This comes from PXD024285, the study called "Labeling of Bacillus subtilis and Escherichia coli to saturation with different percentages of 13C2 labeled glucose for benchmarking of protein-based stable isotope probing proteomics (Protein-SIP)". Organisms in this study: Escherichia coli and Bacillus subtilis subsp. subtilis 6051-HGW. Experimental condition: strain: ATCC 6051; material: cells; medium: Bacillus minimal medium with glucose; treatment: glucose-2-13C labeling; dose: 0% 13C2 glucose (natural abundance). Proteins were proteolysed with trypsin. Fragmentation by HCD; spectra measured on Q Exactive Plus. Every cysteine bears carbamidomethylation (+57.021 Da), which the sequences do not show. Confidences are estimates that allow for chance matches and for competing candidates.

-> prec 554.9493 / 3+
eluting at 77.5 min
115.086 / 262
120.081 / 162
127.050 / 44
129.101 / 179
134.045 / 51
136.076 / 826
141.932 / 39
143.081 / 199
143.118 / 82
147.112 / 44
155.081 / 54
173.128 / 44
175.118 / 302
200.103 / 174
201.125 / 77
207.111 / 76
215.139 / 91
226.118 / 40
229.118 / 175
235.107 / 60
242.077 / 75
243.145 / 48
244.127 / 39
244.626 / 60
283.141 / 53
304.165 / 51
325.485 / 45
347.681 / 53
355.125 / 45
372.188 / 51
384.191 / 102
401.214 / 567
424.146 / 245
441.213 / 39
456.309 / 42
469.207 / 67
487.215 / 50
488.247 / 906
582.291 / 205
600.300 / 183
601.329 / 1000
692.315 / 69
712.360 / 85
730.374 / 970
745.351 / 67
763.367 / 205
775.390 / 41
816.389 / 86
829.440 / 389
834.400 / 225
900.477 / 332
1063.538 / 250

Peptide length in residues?
Number of residues: 16.

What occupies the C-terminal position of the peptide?
R, arginine.

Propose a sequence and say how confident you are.
1) AAGATDIYAVELSPER, probability 0.99

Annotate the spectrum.
175.118: y1; 304.165: y2; 401.214: y3; 488.247: y4; 244.626: y4(2+); 601.329: y5; 730.374: y6; 829.440: y7; 900.477: y8; 1063.538: y9; 143.081: b2; 200.103: b3; 372.188: b5; 487.215: b6; 600.300: b7; 763.367: b8; 834.400: b9; 384.191: y3-17; 712.360: y6-18; 469.207: b6-18; 582.291: b7-18; 745.351: b8-18; 816.389: b9-18; 115.086: a2; 173.128: internal-LS-28; 201.125: internal-LS; 207.111: internal-YA-28; 229.118: internal-DI; 235.107: internal-YA; 136.076: imm. Y

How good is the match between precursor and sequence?
Since the calculated m/z is 554.9493, the error works out to 0.0 ppm.

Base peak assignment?
At m/z 601.329 the ion is y5, which denotes the last 5 residues (LSPER), charge 1+.